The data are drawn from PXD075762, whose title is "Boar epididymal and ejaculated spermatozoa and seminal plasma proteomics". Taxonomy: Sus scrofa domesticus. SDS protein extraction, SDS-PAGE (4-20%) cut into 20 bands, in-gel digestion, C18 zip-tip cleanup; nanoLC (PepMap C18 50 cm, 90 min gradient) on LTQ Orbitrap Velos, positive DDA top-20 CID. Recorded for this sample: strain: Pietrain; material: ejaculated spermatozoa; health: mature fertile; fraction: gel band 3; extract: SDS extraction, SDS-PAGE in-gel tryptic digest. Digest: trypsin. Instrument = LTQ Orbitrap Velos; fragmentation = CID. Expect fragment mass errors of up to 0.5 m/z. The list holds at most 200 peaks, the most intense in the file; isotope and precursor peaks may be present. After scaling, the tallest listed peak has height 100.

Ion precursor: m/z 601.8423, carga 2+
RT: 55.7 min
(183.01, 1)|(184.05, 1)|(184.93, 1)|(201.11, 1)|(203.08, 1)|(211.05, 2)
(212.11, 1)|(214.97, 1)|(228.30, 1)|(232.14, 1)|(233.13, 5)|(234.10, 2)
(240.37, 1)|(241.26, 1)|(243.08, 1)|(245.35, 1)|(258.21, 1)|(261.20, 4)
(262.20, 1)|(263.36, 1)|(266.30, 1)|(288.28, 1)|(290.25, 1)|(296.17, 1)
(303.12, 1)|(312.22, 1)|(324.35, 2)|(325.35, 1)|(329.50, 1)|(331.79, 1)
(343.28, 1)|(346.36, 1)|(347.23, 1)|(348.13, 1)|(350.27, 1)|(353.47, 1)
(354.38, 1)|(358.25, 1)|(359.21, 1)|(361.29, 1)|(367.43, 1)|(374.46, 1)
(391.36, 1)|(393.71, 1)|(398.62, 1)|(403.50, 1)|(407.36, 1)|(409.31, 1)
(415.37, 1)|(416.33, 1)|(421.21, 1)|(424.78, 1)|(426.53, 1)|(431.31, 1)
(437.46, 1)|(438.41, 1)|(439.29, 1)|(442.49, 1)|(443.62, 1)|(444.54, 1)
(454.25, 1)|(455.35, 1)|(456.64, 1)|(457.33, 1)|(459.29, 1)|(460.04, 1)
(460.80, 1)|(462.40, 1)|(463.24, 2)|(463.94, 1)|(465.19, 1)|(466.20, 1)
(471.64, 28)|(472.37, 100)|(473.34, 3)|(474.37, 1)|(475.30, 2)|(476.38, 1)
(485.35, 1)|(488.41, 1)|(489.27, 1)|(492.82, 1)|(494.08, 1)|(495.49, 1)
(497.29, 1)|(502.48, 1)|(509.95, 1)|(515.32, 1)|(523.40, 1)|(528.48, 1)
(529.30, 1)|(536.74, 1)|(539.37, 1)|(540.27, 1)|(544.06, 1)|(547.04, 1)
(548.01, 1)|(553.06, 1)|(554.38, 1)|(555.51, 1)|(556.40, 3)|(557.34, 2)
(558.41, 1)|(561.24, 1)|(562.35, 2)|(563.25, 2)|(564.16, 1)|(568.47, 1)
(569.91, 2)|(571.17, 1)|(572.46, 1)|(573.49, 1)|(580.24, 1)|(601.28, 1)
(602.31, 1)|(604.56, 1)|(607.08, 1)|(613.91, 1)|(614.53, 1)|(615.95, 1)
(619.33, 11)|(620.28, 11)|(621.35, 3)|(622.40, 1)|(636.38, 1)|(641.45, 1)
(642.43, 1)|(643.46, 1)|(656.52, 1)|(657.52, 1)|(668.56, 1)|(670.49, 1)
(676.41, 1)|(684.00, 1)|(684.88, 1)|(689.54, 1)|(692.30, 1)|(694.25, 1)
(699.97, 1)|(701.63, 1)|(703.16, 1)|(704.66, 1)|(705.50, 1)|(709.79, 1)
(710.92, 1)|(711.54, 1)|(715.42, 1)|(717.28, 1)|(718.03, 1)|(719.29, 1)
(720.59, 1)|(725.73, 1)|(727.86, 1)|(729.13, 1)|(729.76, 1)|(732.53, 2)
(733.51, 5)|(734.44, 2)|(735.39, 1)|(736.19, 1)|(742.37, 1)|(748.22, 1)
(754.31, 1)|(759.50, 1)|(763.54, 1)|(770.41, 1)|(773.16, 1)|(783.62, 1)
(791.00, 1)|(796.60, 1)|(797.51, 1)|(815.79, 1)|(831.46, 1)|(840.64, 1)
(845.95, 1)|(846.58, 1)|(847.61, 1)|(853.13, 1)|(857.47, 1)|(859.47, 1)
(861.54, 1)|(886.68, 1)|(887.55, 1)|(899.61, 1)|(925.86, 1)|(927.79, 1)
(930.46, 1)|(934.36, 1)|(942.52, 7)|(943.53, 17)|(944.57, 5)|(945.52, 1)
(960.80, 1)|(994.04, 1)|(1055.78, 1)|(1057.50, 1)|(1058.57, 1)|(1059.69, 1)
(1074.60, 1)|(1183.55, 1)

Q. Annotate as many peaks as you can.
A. 475.30: y4 | 619.33: y6 | 732.53: y7 | 942.52: y9 | 471.64: y9^2+ | 261.20: b2 | 233.13: a2 | 556.40: a5 | 476.38: y4 13C

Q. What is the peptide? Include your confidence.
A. FLPLIGSEAQK
How sure: 0.99

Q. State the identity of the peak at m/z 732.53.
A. Peak m/z 732.53 -> y7: the last 7 residues (IGSEAQK), charge 1+.